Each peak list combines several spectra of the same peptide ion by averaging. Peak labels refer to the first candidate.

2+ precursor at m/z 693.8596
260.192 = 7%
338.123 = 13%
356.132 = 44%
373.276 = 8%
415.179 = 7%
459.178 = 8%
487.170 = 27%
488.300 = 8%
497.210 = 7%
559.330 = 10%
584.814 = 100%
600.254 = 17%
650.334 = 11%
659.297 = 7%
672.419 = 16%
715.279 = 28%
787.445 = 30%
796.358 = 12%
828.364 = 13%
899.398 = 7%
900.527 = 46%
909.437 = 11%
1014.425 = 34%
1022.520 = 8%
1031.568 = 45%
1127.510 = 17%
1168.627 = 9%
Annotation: 260.192 y2, 338.123 b3-H2O, 356.132 b3, 373.276 y3, 415.179 internal DIAD, 459.178 a4, 487.170 b4, 488.300 y4, 497.210 internal HMLD, 559.330 y5, 584.814 y10++, 600.254 b5, 650.334 y11++, 672.419 y6, 715.279 b6, 787.445 y7, 828.364 b7, 899.398 b8, 900.527 y8, 1014.425 b9, 1031.568 y9, 1127.510 b10, 1168.627 y10
ID: SMHMLDIADLIK (confidence 0.99)
PTMs: none
Formula: C60H103N15O18S2
Calculated mass: 1385.7047 Da
Backbone bonds with an ion: 10 of 11
Order taken from the database: I11-K12

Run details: Species: Zea mays. The method of fragmentation was CID.